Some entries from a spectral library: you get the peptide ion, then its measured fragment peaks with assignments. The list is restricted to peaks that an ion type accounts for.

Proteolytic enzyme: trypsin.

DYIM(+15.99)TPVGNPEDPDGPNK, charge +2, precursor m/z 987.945
129.102,100 (y1-H2O)
147.113,4 (y1)
251.103,4 (a2)
279.101,6 (b2)
368.193,2 (internal PVGN)
392.182,6 (b3)
415.231,5 (y4)
539.216,4 (b4)
622.254,2 (b5-H2O)
627.310,20 (y6)
640.266,2 (b5)
742.336,3 (y7)
943.460,2 (b9-CH4SO)
968.434,17 (y9)
1139.498,9 (y11)
1238.575,2 (y12)
1317.613,3 (y13-H2O)
1335.621,19 (y13)
1436.670,3 (y14)
Confidence: 99%

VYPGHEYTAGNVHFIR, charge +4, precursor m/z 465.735
110.071,47 (Imm-H)
120.081,15 (Imm-F)
136.076,100 (Imm-Y)
195.089,8 (internal GH)
235.145,46 (a2)
265.118,6 (internal YT)
267.109,6 (internal HE)
288.204,6 (y2)
292.138,9 (internal PGH)
324.132,5 (internal GHE)
435.273,25 (y3)
572.330,17 (y4)
584.249,4 (internal PGHEY)
671.403,8 (y5)
785.454,6 (y6)
842.462,17 (y7)
913.502,14 (y8)
1014.550,10 (y9)
1177.617,8 (y10)
1306.652,3 (y11)
1443.715,28 (y12)
1500.735,14 (y13)
1597.787,27 (y14)
Confidence: 99%